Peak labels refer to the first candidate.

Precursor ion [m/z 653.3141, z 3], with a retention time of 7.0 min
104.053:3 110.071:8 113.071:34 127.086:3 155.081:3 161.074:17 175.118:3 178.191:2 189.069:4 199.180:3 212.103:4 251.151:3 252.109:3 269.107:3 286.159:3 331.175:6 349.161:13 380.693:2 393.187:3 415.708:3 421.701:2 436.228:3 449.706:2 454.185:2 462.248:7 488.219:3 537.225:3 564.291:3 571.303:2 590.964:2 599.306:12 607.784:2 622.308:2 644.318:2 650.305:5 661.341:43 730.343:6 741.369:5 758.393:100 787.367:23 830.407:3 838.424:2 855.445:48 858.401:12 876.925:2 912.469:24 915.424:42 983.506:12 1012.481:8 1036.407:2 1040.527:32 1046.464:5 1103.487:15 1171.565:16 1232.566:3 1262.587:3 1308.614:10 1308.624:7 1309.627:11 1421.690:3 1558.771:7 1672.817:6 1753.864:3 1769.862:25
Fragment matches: y1 at 175.118, y3 at 436.228, y4 at 564.291, y5 at 661.341, y5(2+) at 331.175, y6 at 758.393, y7 at 855.445, y8 at 912.469, y9 at 983.506, y10 at 1040.527, y11 at 1171.565, y12 at 1308.624, y14 at 1558.771, y15 at 1672.817, y16 at 1769.862, b2 at 189.069, b5 at 537.225, b6 at 650.305, b7 at 787.367, b9(2+) at 488.219, b10 at 1046.464, b11 at 1103.487, y5-NH3 at 644.318, y6-NH3 at 741.369, y7-NH3 at 838.424, y16-NH3(2+) at 876.925, a2 at 161.074, a6 at 622.308, internal GP-CO at 127.086, internal GP at 155.081, internal PN at 212.103, internal HI at 251.151, internal NH at 252.109, internal HM at 269.107, internal PNH at 349.161, internal PNHI at 462.248, internal PNHIH at 599.306, internal PNHIHM at 730.343, M immonium at 104.053, H immonium at 110.071, y12 M+1 at 1309.627
Proposed peptides:
1. GMPNHIHMGAGPPPQFNR | 99%
Theoretical neutral mass: 1956.9199 Da; Share of listed intensity explained: 77%; Bond coverage: 15 of 17; Measured neutral mass: 1956.920 Da

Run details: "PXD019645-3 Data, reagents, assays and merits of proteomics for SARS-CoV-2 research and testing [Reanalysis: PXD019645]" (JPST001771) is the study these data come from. Experimental condition: material: cells. For digestion, trypsin was used. The spectra were recorded on Orbitrap Fusion Lumos.